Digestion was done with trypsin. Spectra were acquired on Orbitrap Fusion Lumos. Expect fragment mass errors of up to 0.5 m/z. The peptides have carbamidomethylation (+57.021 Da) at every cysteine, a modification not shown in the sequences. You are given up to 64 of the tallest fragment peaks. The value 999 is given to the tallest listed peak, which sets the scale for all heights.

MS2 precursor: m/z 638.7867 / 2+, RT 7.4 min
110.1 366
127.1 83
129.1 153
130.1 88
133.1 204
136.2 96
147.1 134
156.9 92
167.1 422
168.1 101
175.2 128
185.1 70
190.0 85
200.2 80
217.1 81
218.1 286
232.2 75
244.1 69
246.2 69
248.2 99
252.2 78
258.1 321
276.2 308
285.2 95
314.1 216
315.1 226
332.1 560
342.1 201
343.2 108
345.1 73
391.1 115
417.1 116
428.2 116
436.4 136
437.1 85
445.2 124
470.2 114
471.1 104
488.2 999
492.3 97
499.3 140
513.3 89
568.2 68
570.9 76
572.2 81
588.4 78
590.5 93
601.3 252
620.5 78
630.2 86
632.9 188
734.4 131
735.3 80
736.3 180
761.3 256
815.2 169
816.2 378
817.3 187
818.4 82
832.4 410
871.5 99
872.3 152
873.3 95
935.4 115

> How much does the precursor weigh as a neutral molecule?
1275.559 Da [(m/z − 1.00728) × 2].

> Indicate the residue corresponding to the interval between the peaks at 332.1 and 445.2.
The observed gap, 113.1, agrees with the residue mass of leucine or isoleucine (L/I), 113.1.

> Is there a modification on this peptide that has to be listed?
The answer is no.

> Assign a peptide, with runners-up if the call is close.
CGNLACLPDEK (prob. 99%)

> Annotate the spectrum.
y1-H2O: 129.1
a1: 133.1
y1: 147.1
a2: 190.0
b2-H2O: 200.2
b2: 218.1
y2-H2O: 258.1
y2: 276.2
b3-H2O: 314.1
b3-NH3: 315.1
b3: 332.1
y3: 391.1
a4: 417.1
b4-NH3: 428.2
b4: 445.2
y4-H2O: 470.2
y4: 488.2
b5-NH3: 499.3
y5: 601.3
y6: 761.3
y7: 832.4

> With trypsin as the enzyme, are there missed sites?
It has none.

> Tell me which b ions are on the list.
b2, b3 and b4.

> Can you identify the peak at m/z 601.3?
m/z 601.3 = y5; the last 5 residues (LPDEK), charge 1+.